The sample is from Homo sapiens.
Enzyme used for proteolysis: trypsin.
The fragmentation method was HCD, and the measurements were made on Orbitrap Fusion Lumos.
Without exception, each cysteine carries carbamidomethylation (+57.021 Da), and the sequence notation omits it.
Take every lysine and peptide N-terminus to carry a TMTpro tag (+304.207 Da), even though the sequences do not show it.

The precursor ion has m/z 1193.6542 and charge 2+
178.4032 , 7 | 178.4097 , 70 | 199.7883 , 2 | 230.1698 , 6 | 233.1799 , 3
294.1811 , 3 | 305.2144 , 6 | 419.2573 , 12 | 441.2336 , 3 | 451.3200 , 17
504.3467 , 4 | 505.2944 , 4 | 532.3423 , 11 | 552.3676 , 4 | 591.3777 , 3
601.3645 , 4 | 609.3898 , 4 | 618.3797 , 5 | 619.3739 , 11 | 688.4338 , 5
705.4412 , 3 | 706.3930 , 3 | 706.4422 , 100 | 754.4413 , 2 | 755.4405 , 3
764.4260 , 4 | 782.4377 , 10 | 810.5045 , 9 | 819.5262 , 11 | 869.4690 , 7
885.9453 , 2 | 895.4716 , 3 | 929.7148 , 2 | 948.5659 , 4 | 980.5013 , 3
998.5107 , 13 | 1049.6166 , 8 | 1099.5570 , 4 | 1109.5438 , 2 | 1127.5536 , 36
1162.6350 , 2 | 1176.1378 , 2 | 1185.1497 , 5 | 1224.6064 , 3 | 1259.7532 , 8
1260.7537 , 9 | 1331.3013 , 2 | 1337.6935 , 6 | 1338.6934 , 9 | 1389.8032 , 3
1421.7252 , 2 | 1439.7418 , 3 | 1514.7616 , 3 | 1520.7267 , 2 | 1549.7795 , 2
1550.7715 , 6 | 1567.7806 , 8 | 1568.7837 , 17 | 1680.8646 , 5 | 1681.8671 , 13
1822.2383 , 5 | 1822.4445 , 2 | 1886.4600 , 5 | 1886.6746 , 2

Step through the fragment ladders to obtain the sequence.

The precursor's neutral mass is 2385.294 Da, given m/z 1193.6542 and charge 2+.

y ladder, read from the C-terminal end, beginning with water plus a proton (19.018):
y1 451.3200: +432.3022 = K(+304.21)
y2 552.3676: +101.0476 = T
y3 609.3898: +57.0222 = G
y4 706.4422: +97.0524 = P
y5 819.5262: +113.0840 = L/I
y6 948.5659: +129.0397 = E
y7 1049.6166: +101.0507 = T
y9 1259.7532: +210.1366 = a gap that may be L/I + P (this step gives no order)
From the final y ion to the whole peptide (MH+): 1126.55 = residues not identified by this step

Reading from the N-terminal end, the b series starts at a proton (1.007):
b1 419.2573: +418.2500 = N with the terminal +304.21
b2 532.3423: +113.0850 = L/I
b3 619.3739: +87.0316 = S
b4 782.4377: +163.0638 = Y
b5 869.4690: +87.0313 = S
b6 998.5107: +129.0417 = E
b7 1127.5536: +129.0429 = E
b8 1224.6064: +97.0528 = P
b9 1337.6935: +113.0871 = L/I
b11 1567.7806: +230.0871 = a gap that may be E + T (this step gives no order)
b12 1680.8646: +113.0840 = L/I

The peptide NLSYSEEPITEIPGTK is the match, with a theoretical mass of 2385.292 Da. These steps cannot tell L from I.

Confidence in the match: 99%
Peaks accounted for: 451.3200 -> y1; 552.3676 -> y2; 609.3898 -> y3; 706.4422 -> y4; 819.5262 -> y5; 948.5659 -> y6; 1049.6166 -> y7; 1259.7532 -> y9; 419.2573 -> b1; 532.3423 -> b2; 619.3739 -> b3; 782.4377 -> b4; 869.4690 -> b5; 998.5107 -> b6; 1127.5536 -> b7; 1224.6064 -> b8; 1337.6935 -> b9; 1567.7806 -> b11; 1680.8646 -> b12; 688.4338 -> y4-H2O; 601.3645 -> b3-H2O; 764.4260 -> b4-H2O; 980.5013 -> b6-H2O; 1109.5438 -> b7-H2O; 1549.7795 -> b11-H2O; 504.3467 -> a2; 591.3777 -> a3; 754.4413 -> a4; 1099.5570 -> a7; 1185.1497 -> precursor-NH3 2+; 441.2336 -> EPIT internal; 305.2144 -> intact tag; 1260.7537 -> y9 iso1; 1338.6934 -> b9 iso1